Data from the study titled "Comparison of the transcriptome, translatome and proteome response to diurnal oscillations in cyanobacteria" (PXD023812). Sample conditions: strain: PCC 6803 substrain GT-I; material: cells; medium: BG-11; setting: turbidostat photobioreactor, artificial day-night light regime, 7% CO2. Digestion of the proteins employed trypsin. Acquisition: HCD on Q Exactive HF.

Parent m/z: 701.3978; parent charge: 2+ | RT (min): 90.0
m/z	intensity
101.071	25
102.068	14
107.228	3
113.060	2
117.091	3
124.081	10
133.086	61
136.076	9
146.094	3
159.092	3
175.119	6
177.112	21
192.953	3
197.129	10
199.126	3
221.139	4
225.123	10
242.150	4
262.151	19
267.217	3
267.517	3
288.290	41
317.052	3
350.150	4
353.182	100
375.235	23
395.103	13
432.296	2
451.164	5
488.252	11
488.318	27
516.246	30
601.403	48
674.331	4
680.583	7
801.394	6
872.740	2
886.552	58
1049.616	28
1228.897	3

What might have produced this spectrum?
[Gln->pyro-Glu]-QLQYWVLLLSR
Assignment confidence: confident, 99%
Competing matches: none

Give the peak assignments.
mz,ion
101.07,imm Q
136.08,imm Y
159.09,imm W
175.12,y1
197.13,a2
225.12,b2
242.15,internal-LQ
262.15,y2
350.15,internal-YW
353.18,b3
375.24,y3
488.25,a4
488.32,y4
516.25,b4
601.40,y5
801.39,b6
886.55,y7
1049.62,y8

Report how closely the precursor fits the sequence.
From the calculated m/z, 701.3981, an error of -0.4 ppm follows.

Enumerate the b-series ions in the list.
b2, b3, b4 and b6.